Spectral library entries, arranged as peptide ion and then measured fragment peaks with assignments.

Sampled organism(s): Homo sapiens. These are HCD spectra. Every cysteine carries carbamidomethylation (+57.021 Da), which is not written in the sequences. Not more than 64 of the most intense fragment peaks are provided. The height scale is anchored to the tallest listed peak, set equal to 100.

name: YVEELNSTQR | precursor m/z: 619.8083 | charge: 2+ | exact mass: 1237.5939
│ m/z │ intensidad │ asignación │
│ 101.072 │ 2 │ Imm-Q │
│ 102.056 │ 3 │ Imm-E │
│ 110.072 │ 4 │  │
│ 119.050 │ 3 │  │
│ 126.092 │ 18 │  │
│ 129.103 │ 3 │  │
│ 136.076 │ 78 │ Imm-Y │
│ 147.113 │ 3 │  │
│ 156.078 │ 1 │  │
│ 157.098 │ 1 │  │
│ 158.093 │ 1 │ y1-NH3 │
│ 175.120 │ 11 │ y1 │
│ 185.165 │ 1 │  │
│ 190.123 │ 1 │  │
│ 201.124 │ 4 │ int. VE-CO │
│ 205.102 │ 1 │  │
│ 211.108 │ 3 │ int. VE-H2O │
│ 213.087 │ 1 │  │
│ 215.140 │ 3 │  │
│ 228.136 │ 9 │ int. LN │
│ 229.118 │ 6 │ int. VE │
│ 231.099 │ 1 │ int. EE-CO │
│ 235.145 │ 100 │ a2 │
│ 241.083 │ 4 │ int. EE-H2O │
│ 259.094 │ 7 │ int. EE │
│ 263.140 │ 30 │ b2 │
│ 285.155 │ 4 │  │
│ 286.152 │ 1 │ y2-NH3 │
│ 303.179 │ 3 │ y2 │
│ 329.194 │ 1 │  │
│ 332.194 │ 4 │  │
│ 354.167 │ 2 │ int. EEL-H2O │
│ 358.162 │ 2 │ int. VEE │
│ 372.178 │ 2 │ int. EEL │
│ 392.184 │ 7 │ b3 │
│ 404.228 │ 5 │ y3 │
│ 491.259 │ 13 │ y4 │
│ 498.271 │ 3 │  │
│ 502.298 │ 1 │  │
│ 521.226 │ 5 │ b4 │
│ 559.323 │ 4 │  │
│ 587.291 │ 1 │ y5-H2O │
│ 588.279 │ 5 │ y5-NH3 │
│ 603.336 │ 3 │  │
│ 605.304 │ 30 │ y5 │
│ 610.797 │ 1 │ precursor-H2O(2+) │
│ 672.405 │ 1 │  │
│ 701.359 │ 1 │ y6-NH3 │
│ 718.388 │ 28 │ y6 │
│ 729.431 │ 8 │  │
│ 736.345 │ 3 │  │
│ 807.379 │ 3 │  │
│ 829.418 │ 2 │ y7-H2O │
│ 830.406 │ 1 │ y7-NH3 │
│ 847.430 │ 29 │ y7 │
│ 899.529 │ 2 │  │
│ 956.549 │ 3 │  │
│ 958.459 │ 9 │ y8-H2O │
│ 976.474 │ 92 │ y8 │
│ 988.120 │ 1 │  │
│ 1013.579 │ 17 │  │
│ 1075.542 │ 7 │ y9 │
How sure: 0.99

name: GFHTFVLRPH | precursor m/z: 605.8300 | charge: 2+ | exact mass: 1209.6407
│ m/z │ intensidad │ asignación │
│ 110.071 │ 35 │ Imm-H │
│ 120.080 │ 17 │ Imm-F │
│ 125.496 │ 10 │  │
│ 126.841 │ 9 │  │
│ 129.102 │ 30 │  │
│ 131.170 │ 8 │  │
│ 135.484 │ 9 │  │
│ 139.557 │ 11 │  │
│ 146.372 │ 11 │  │
│ 159.065 │ 28 │  │
│ 173.545 │ 12 │  │
│ 193.038 │ 12 │  │
│ 215.003 │ 11 │  │
│ 221.129 │ 14 │  │
│ 235.119 │ 31 │ y2-H2O │
│ 246.678 │ 14 │  │
│ 253.129 │ 69 │ y2 │
│ 313.984 │ 18 │  │
│ 324.147 │ 83 │ b3-H2O │
│ 336.587 │ 15 │  │
│ 342.157 │ 75 │ b3 │
│ 409.229 │ 30 │ y3 │
│ 443.206 │ 78 │ b4 │
│ 494.787 │ 17 │ y8-H2O(2+) │
│ 522.317 │ 32 │ y4 │
│ 596.827 │ 30 │ precursor-H2O(2+) │
│ 621.388 │ 31 │ y5 │
│ 768.450 │ 75 │ y6 │
│ 869.503 │ 100 │ y7 │
│ 1210.543 │ 22 │  │
How sure: 0.99